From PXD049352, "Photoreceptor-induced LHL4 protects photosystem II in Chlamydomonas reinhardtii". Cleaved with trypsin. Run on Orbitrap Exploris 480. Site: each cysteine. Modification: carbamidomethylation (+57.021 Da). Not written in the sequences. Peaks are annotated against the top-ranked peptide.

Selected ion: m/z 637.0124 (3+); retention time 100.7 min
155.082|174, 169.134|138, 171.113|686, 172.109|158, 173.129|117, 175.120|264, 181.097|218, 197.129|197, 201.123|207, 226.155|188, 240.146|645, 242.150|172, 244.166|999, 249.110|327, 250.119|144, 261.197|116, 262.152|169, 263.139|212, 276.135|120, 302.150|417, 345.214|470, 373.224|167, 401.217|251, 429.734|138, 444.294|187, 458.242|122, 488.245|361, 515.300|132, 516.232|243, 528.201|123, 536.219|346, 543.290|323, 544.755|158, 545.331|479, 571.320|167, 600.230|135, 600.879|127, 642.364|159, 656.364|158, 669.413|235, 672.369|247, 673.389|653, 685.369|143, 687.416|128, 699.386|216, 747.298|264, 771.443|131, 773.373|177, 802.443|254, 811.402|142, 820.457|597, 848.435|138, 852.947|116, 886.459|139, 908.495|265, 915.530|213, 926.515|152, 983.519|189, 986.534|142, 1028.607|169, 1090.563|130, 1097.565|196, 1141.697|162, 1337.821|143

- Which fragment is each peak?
  244.166,y2
345.214,y3
545.331,y5
673.389,y6
820.457,y7
983.519,y8
1097.565,y9
171.113,b2
242.150,b3
543.290,b6
642.364,b7
699.386,b8
926.515,b10
226.155,y2-H2O
656.364,y6-NH3
802.443,y7-H2O
908.495,b10-H2O
515.300,a6
302.150,internal-PGF
401.217,internal-PGFV
458.242,internal-PGFVG

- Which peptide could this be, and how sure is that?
    LGAPGFVGLNYFQSLTPK [confident]

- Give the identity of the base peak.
  mz=244.166; ion=y2; description=the last 2 residues (PK), charge 1+

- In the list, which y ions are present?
  y2, y3, y5, y6, y7, y8 and y9.